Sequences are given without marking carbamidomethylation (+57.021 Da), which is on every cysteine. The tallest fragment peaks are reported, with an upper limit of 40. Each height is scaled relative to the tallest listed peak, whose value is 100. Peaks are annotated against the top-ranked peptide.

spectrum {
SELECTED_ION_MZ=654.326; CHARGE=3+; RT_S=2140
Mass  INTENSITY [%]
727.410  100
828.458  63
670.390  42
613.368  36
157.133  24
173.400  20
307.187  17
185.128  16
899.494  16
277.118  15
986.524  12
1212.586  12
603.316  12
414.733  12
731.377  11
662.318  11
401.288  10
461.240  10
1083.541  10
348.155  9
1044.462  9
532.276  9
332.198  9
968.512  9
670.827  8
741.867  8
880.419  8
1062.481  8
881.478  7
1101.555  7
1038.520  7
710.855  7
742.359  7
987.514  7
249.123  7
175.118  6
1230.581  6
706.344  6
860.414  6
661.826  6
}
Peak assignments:
m/z 157.133: a2
m/z 175.118: y1
m/z 185.128: b2
m/z 249.123: int. FE-CO
m/z 277.118: int. FE
m/z 307.187: y5(2+)
m/z 332.198: b3
m/z 348.155: int. FEA
m/z 401.288: y3
m/z 414.733: y8(2+)
m/z 461.240: b4
m/z 532.276: b5
m/z 603.316: b6
m/z 613.368: y5
m/z 670.390: y6
m/z 670.827: y13-H2O(2+)
m/z 706.344: y14-H2O(2+)
m/z 727.410: y7
m/z 731.377: b7
m/z 741.867: y15-H2O(2+)
m/z 742.359: y15-NH3(2+)
m/z 828.458: y8
m/z 860.414: b8
m/z 880.419: y17-NH3(2+)
m/z 881.478: y9-H2O
m/z 899.494: y9
m/z 968.512: y10-H2O
m/z 986.524: y10
m/z 1044.462: b10-H2O
m/z 1062.481: b10
m/z 1083.541: y11-H2O
m/z 1101.555: y11
m/z 1212.586: y12-H2O
Match: ALFEAAQEDSATGGPDLLR
Confidence: 0.99
Modifications: none | Formula: C84H133N23O31 | Monoisotopic mass: 1959.9538 Da | Share of listed intensity explained: 90% | Backbone bonds with an ion: 15 of 18 | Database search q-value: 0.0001 | Protein: Proteasome subunit beta (prcB, A0A0D8FX72) | Protein positions: 211-229 | Taxon: Ferrimicrobium acidiphilum | Precursor neutral mass: 1959.956 Da

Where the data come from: Organism of origin: Ferrimicrobium acidiphilum DSM 19497. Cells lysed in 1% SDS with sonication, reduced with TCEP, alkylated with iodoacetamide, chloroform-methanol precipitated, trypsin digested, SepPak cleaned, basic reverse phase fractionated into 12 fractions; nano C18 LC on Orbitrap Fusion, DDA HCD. Sample conditions: run type: fraction series; strain: DSM 19497; material: cells; fraction: basic reverse phase fraction 08. The proteins were cleaved with trypsin. Instrument and fragmentation method: Orbitrap Fusion, HCD.